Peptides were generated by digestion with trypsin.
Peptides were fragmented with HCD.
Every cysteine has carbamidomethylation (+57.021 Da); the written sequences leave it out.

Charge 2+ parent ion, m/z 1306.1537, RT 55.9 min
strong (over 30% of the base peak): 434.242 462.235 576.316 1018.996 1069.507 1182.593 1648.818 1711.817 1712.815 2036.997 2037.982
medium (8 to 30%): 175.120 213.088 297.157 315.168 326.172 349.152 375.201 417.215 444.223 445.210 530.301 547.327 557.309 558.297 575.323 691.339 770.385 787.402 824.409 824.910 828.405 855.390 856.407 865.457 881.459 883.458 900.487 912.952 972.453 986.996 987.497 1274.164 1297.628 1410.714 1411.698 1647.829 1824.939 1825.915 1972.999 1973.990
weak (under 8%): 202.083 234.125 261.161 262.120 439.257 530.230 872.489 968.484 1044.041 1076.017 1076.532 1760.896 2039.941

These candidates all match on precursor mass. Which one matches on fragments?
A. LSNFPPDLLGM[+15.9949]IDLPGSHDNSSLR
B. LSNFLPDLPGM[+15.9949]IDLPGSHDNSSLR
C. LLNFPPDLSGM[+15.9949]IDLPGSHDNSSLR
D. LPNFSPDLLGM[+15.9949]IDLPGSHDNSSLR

LSNFLPDLPGM[+15.9949]IDLPGSHDNSSLR, choice B. b and y ions matched: 11 for A, 19 for B, 9 for C and 9 for D.

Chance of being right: 99%
Ions assigned: 175.120 is y1 +R, 576.316 is y5, 691.339 is y6 +D, 828.405 is y7 +H, 972.453 is y9 +GS, 1069.507 is y10 +P, 1182.593 is y11 +L, 1297.628 is y12 +D, 1410.714 is y13 +I, 1711.817 is y16 +PGM[+15.9949], 856.407 is y16++, 912.952 is y17++ +L, 2036.997 is y19 +PD, 1018.996 is y19++, 315.168 is b3 +LSN, 462.235 is b4 +F, 575.323 is b5 +L, 787.402 is b7 +PD, 900.487 is b8 +L, 824.409 is y16-CH4SO++, 1760.896 is y17-CH4SO, 986.996 is y19-CH4SO++, 297.157 is b3-H2O, 444.223 is b4-H2O, 445.210 is b4-NH3, 557.309 is b5-H2O, 558.297 is b5-NH3, 770.385 is b7-NH3, 883.458 is b8-NH3, 1411.698 is b13-H2O, 434.242 is a4, 547.327 is a5, 872.489 is a8, 202.083 is internal SN, 213.088 is internal PD, 234.125 is internal NF-CO, 261.161 is internal FL, 262.120 is internal NF, 326.172 is internal LPD, 349.152 is internal SNF, 439.257 is internal LPDL, 530.230 is internal PGM[+15.9949]ID, 824.910 is y16-CH4SO++ M+1, 987.497 is y19-CH4SO++ M+1, 1712.815 is y16 M+1